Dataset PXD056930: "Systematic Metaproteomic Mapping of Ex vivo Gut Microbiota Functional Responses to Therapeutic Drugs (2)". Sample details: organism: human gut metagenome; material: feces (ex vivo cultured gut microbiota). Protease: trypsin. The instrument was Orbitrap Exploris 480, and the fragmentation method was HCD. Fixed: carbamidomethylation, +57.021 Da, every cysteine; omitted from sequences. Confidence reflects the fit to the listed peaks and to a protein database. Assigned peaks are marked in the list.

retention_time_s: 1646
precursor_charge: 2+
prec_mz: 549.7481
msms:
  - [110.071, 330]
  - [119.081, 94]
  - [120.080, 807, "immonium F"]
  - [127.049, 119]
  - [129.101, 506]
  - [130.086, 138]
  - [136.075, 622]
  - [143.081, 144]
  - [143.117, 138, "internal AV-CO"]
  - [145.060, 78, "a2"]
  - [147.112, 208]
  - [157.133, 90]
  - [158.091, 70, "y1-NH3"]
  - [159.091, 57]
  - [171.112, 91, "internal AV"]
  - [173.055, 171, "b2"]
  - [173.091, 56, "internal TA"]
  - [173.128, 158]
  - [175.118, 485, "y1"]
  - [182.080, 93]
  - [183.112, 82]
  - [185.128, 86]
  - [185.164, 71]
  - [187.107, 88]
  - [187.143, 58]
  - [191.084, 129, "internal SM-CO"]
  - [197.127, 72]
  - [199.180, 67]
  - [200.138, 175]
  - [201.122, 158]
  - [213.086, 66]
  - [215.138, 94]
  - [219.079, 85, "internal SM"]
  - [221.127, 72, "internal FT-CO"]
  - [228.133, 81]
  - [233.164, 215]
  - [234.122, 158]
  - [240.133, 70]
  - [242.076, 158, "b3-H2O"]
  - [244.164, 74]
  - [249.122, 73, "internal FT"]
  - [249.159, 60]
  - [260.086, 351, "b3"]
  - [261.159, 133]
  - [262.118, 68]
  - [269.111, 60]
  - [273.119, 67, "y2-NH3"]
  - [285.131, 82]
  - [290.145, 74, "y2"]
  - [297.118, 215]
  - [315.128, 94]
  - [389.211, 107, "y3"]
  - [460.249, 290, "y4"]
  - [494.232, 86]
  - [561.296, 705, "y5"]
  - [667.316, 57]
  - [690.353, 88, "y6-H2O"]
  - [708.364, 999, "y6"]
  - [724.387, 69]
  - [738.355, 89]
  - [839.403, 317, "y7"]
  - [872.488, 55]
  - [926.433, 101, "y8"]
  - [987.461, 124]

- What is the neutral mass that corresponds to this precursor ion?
  A neutral mass of 1097.482 Da follows from (m/z − 1.00728) × 2.

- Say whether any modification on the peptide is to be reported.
  No, none to report.

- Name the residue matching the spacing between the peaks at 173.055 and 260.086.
  The interval measures 87.031 and matches serine (S), residue mass 87.032.

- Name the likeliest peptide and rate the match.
  - GDSMFTAVDR: 0.99

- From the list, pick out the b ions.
  b2 and b3.